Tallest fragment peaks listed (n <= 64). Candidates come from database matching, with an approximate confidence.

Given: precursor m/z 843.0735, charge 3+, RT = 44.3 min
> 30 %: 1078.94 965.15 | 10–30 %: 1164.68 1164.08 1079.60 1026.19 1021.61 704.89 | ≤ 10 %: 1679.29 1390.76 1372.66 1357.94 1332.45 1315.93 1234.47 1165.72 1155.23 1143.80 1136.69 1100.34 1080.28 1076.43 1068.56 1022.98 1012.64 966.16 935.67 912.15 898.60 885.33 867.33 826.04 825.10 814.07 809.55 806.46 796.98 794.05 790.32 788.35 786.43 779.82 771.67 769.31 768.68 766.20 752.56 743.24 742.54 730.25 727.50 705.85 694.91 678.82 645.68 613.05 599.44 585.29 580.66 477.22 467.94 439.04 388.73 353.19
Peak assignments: y7 at 806.46, y8(2+) at 477.22, y9 at 1068.56, y13(2+) at 809.55, y16(2+) at 965.15, y17(2+) at 1021.61, y18(2+) at 1078.94, y20(2+) at 1164.08, b6 at 599.44, b16(2+) at 912.15
Assignment: SIGIDIPTLC[Carbamidomethyl]NFKDFTPEGSC[Carbamidomethyl]R (highly likely)
Mods: carbamidomethylation on C10 and carbamidomethylation on C21
Formula: C109H171N29O36S2
Calculated monoisotopic mass: 2526.1883 Da
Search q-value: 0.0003
Source protein: Formate dehydrogenase subunit alpha (fdhF, A0A1F2PKE7)

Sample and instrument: Species listed for the study: Acetobacterium wieringae and Anaerotignum neopropionicum DSM 3847. Conditions of this sample: strain: Acetobacterium wieringae strain JM + Anaerotignum neopropionicum DSM 3847; material: cell pellet; treatment: carbon monoxide with 20 mM acetate; medium: basal medium with 1 mM formate, 0.1 g/L yeast extract, 20 mM acetate, CO/N2/CO2 (50:30:20) headspace; time: day 4; extract: SDS lysate, in-gel trypsin digest; fraction: gel slice 1. Digest: trypsin. Spectra were recorded on LTQ Orbitrap using CID fragmentation. Fragment masses are of low resolution, good to about 0.5 m/z.